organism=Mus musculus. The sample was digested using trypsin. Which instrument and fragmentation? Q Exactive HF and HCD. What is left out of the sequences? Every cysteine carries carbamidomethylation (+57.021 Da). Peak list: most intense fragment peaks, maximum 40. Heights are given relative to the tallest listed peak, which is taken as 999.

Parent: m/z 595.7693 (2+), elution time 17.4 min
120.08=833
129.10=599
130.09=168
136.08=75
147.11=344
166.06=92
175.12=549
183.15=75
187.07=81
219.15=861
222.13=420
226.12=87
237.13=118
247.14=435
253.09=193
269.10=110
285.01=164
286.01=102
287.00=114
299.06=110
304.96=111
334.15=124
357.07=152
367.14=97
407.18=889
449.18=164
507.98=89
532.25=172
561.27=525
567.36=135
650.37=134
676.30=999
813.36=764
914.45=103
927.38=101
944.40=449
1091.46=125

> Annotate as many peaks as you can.
| m/z | ion |
|---|---|
| 175.12 | y1 +R |
| 561.27 | y5 |
| 676.30 | y6 +D |
| 813.36 | y7 +H |
| 407.18 | y7²⁺ |
| 944.40 | y8 +M |
| 1091.46 | y9 +F |
| 247.14 | b2 +VF |
| 219.15 | a2 |
| 253.09 | internal HD |
| 269.10 | internal MH |
| 367.14 | internal HDN |
| 120.08 | imm(F) |

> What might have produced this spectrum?
VFMHDNSQGR
Reliability: 0.99

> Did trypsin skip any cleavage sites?
No site was missed.